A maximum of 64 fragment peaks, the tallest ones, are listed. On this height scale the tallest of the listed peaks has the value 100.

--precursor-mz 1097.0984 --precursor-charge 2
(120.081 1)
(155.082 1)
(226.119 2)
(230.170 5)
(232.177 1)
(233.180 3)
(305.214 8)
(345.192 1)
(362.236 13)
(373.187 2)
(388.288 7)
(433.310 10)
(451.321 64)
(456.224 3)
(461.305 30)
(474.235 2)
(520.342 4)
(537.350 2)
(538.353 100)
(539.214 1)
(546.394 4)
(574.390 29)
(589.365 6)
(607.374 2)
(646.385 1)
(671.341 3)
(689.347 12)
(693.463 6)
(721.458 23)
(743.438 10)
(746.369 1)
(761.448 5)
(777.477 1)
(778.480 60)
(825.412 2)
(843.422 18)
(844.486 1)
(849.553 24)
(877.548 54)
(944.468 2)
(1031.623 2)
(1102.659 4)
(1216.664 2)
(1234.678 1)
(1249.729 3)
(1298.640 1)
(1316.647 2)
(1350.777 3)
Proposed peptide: [TMTpro]-GVLFGVPGAFTPGC[Trioxidation]SK[TMTpro], probability 0.90
Theoretical neutral mass: 2192.1797 Da | Precursor mass error: +1.2 ppm | Cleavages seen: 14 of 15 | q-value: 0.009 | Source protein: Peroxiredoxin-5, mitochondrial (PRDX5, P30044) | Location: 87-102 | Organism: Homo sapiens
Peak identities: {"120.08": "immonium F", "155.08": "internal-PG", "226.12": "internal-PGA", "305.21": "tag ion", "362.24": "b1", "373.19": "internal-PGAF", "433.31": "a2", "451.32": "y1", "461.31": "b2", "474.24": "internal-PGAFT", "520.34": "y2-H2O", "538.35": "y2", "546.39": "a3", "574.39": "b3", "671.34": "y3-H2O", "689.35": "y3", "693.46": "a4", "721.46": "b4", "746.37": "y4", "778.48": "b5", "825.41": "y5-H2O", "843.42": "y5", "849.55": "a6", "877.55": "b6", "944.47": "y6", "1031.62": "b8", "1102.66": "b9", "1249.73": "b10", "1298.64": "y10-H2O", "1316.65": "y10", "1350.78": "b11"}

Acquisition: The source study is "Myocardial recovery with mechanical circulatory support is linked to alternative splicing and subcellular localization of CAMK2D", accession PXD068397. This one is from Homo sapiens. Digestion: trypsin. Instrument for these spectra: Q Exactive HF-X. Fragments with a clear isotope pattern were recalculated as singly charged ions.